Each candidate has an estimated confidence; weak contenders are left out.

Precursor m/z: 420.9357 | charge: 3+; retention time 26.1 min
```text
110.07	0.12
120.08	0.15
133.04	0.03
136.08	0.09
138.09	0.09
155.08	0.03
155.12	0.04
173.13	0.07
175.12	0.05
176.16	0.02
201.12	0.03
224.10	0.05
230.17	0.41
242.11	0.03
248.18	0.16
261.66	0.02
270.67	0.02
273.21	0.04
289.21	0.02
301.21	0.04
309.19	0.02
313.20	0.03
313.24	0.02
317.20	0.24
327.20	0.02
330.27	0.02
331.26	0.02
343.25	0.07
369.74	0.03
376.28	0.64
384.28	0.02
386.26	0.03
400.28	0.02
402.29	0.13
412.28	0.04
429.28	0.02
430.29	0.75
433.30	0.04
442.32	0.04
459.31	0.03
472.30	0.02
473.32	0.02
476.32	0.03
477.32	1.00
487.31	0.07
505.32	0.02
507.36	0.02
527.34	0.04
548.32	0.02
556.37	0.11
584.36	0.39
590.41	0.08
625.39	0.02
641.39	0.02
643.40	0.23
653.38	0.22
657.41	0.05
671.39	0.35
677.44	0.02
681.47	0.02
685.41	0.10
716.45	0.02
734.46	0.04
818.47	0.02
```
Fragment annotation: y1 at 376.28; y2 at 477.32; y3 at 590.41; y4 at 677.44; y5 at 734.46; b1 at 317.20; b2 at 430.29; b3 at 527.34; b4 at 584.36; b5 at 671.39; y2-H2O at 459.31; y5-H2O at 716.45; b2-H2O at 412.28; b5-H2O at 653.38; a1 at 289.21; a2 at 402.29; a4 at 556.37; a5 at 643.40; PG internal at 155.08; SI-CO internal at 173.13; SI internal at 201.12; PGS-H2O internal at 224.10; PGS internal at 242.11; intact tag at 230.17
Peptide call: (tmt)-SLPGSITK(tmt)
Confidence: secure
Modifications: a TMT 6/10/11-plex tag on the N-terminus and a TMT 6/10/11-plex tag on K8 | Formula: C51[13C]8H103N11[15N]2O16 | Mass error: -0.2 ppm | Bond coverage: 7 of 7 | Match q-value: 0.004 | Species: Homo sapiens | Observed mass: 1259.785 Da | Peptide ends: one end was not made by the enzyme

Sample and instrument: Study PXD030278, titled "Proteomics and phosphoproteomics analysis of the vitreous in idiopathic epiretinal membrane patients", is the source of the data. Taxon: Homo sapiens. The study characterizes the vitreous proteome and phosphoproteome of patients with idiopathic epiretinal membrane, compared with patients with idiopathic macular hole as controls, to find fibrosis-related biomarkers and therapeutic targets. Samples were TMT-labelled and pooled, with parallel reaction monitoring used for verification. Conditions of this sample: material: vitreous humor. Enzyme used for proteolysis: trypsin. These are HCD spectra acquired on Orbitrap Exploris 480.